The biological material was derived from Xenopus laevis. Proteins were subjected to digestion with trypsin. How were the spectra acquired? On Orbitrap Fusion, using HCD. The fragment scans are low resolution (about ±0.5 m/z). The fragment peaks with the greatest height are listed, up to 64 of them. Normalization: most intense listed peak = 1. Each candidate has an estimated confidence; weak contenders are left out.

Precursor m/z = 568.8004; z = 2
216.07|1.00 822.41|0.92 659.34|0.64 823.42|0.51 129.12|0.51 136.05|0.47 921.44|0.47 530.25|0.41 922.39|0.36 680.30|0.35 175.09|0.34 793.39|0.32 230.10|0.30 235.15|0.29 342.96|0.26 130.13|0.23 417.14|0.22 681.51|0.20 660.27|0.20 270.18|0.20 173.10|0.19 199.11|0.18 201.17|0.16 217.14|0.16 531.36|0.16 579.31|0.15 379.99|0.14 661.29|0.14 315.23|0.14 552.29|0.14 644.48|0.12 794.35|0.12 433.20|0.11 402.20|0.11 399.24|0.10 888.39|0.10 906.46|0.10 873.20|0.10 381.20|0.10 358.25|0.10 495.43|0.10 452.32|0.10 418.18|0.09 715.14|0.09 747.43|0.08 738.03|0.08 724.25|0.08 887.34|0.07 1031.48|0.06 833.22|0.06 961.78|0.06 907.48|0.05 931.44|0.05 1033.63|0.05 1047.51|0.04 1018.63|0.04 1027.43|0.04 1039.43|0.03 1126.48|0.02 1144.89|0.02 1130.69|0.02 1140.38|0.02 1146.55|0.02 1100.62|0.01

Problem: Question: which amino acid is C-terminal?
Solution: It is arginine (R).

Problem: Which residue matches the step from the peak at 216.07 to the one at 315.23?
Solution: It works out to 99.16, which fits valine (V) (residue mass 99.07).

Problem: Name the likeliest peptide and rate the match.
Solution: TNVYELLER
Confidence in the match: near certain, 99%

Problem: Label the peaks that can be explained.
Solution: 216.07: b2; 822.41: y6; 659.34: y5; 823.42: y6 iso1; 136.05: Imm-Y; 921.44: y7; 530.25: y4; 175.09: y1; 417.14: y3; 660.27: y5 iso1; 199.11: b2-NH3; 531.36: y4 iso1; 315.23: b3; 399.24: y3-H2O; 452.32: y7-H2O++; 1018.63: y8-NH3

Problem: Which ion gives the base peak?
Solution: Ion: b2. m/z: 216.07. Corresponds to the first 2 residues (TN), charge 1+.

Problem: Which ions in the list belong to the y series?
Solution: y1, y3, y4, y5, y6 and y7.

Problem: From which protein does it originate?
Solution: tRNA wybutosine-synthesizing protein 2 homolog (trmt12.L, A0A1L8F6S2), residues 100 to 108.